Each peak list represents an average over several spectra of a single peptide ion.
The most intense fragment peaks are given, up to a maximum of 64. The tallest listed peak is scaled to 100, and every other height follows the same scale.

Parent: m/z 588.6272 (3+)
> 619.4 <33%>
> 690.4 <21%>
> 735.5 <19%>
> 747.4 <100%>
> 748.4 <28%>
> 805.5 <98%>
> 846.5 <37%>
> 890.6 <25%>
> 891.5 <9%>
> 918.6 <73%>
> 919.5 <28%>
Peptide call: RSFEVDAIVGADGANSR, 90%
Cleavages seen: 4 of 16
Residues the ladder does not order: R1-A7, A11-R17
Explained peaks:
619.4 → y_6 or b_5
690.4 → y_7
747.4 → y_8
748.4 → y_8 iso1
805.5 → b_7
846.5 → y_9
890.6 → a_8
918.6 → b_8
919.5 → b_8 iso1

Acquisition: The sample was sourced from Zea mays. Frag. method: HCD. Fragment masses are of low resolution, good to about 0.5 m/z.